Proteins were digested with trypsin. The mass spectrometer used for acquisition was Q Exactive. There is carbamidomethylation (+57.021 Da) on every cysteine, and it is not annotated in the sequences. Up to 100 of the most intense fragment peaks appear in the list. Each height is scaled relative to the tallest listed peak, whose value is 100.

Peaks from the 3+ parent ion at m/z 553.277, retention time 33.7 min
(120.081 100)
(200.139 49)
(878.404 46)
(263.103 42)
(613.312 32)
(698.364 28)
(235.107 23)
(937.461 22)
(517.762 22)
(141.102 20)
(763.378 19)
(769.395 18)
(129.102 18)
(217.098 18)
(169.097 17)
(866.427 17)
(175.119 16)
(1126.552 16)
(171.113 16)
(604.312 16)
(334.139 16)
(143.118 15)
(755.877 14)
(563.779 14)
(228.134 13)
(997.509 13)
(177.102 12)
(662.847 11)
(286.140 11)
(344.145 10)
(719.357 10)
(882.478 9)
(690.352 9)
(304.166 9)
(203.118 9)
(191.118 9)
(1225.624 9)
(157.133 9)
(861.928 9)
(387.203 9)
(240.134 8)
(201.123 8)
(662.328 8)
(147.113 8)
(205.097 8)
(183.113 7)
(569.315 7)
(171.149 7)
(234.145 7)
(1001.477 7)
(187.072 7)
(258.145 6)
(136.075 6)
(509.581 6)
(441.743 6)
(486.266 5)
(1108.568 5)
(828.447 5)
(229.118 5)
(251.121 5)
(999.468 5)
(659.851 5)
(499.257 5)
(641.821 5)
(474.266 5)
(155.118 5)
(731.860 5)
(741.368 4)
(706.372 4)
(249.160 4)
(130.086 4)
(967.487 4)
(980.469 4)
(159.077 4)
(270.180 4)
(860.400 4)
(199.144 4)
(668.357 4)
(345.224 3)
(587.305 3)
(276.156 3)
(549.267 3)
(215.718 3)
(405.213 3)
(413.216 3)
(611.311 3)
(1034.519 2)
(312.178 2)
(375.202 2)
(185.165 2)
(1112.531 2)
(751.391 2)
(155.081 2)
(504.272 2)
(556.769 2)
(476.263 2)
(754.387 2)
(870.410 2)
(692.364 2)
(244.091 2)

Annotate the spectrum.
y1 +K at 147.11, y2 +E at 276.16, y3 +H at 413.22, y4 +R at 569.32, y5 +E at 698.36, y6 +A at 769.40, y7 +I at 882.48, y7++ at 441.74, y8 +D at 997.51, y8++ at 499.26, y9 +E at 1126.55, y9++ at 563.78, y10 +V at 1225.62, y10++ at 613.31, y11++ +V at 662.85, y13++ +DA at 755.88, b2 +FD at 263.10, b3 +A at 334.14, y1-H2O at 129.10, y1-NH3 at 130.09, y2-H2O at 258.15, y6-H2O at 751.39, y10-H2O++ at 604.31, a2 at 235.11, internal AVV at 270.18, internal DAV at 286.14, internal VED at 344.15, imm F at 120.08

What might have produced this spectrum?
FDAVVEDIAERHEK
Estimated confidence: secure, 99%

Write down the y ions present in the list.
y1, y2, y3, y4, y5, y6, y7, y8, y9, y10, y11 and y13.

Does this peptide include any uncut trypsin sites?
1 found, after R11.

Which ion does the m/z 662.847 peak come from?
The signal at m/z 662.847 corresponds to y11++, namely the last 11 residues (VVEDIAERHEK), charge 2+.

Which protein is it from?
Protein translocase subunit SecA (secA, Q0RR55), residues 415 to 428.